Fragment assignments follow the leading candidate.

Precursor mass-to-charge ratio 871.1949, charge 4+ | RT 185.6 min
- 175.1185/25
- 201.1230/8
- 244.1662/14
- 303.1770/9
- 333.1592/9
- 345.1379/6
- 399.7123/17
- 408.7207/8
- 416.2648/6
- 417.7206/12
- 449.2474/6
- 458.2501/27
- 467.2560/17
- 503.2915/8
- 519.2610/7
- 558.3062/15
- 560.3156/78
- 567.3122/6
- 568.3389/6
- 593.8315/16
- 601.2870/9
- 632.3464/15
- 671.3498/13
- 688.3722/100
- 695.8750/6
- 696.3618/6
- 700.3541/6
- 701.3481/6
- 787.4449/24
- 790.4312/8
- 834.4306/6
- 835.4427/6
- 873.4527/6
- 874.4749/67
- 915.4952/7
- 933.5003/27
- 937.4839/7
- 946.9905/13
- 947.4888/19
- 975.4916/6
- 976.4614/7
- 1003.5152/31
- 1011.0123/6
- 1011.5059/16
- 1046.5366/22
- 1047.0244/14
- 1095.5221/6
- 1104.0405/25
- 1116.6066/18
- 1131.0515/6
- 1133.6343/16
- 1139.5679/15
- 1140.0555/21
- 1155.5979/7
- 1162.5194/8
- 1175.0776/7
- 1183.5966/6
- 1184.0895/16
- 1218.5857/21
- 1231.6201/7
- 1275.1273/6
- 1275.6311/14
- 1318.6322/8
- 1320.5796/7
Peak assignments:
175.1185: y1 +R
303.1770: y2 +Q
416.2648: y3 +I
503.2915: y4 +S
560.3156: y5 +G
688.3722: y6 +Q
787.4449: y7 +V
874.4749: y8 +S
1003.5152: y9 +E
1116.6066: y10 +L
1231.6201: y11 +D
975.4916: y18^2
1011.0123: y19^2 +A
1046.5366: y20^2 +A
1104.0405: y21^2 +D
1139.5679: y22^2 +A
1175.0776: y23^2 +A
1275.1273: y25^2 +VT
333.1592: b2 +M[Oxidation]K[Carbamidomethyl]
519.2610: b4 +SV
632.3464: b5 +I
834.4306: b7 +TT
417.7206: b7^2
933.5003: b8 +V
467.2560: b8^2
1133.6343: b10 +VT
567.3122: b10^2
695.8750: b13^2 +AAD
873.4527: b17^2
946.9905: b18^2 +F
1183.5966: b23^2
671.3498: y6-NH3
1095.5221: y21-NH3^2
1131.0515: y22-NH3^2
408.7207: b7-H2O^2
915.4952: b8-H2O
458.2501: b8-H2O^2
558.3062: b10-H2O^2
593.8315: b11-H2O^2
201.1230: internal-TV
947.4888: b18^2 iso1
1184.0895: b23^2 iso1
1275.6311: y25^2 iso1
Top hit: M[Oxidation]K[Carbamidomethyl]SVITTVVTAADAAGRFPSSSDLESVQGSIQR (tentative); [Carbamidomethyl]-M[Oxidation]KSVITTVVTAADAAGRFPSSSDLESVQGSIQR (speculative)
Observed mass: 3480.750 Da

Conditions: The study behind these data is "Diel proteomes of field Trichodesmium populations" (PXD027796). Conditions of this sample: organism: Trichodesmium; material: colonies of mixed morphology; setting: open ocean surface, subtropical Atlantic; extract: SDS protein extract, tryptic digest. Protein digestion was performed with trypsin. Instrument of acquisition: Q Exactive HF.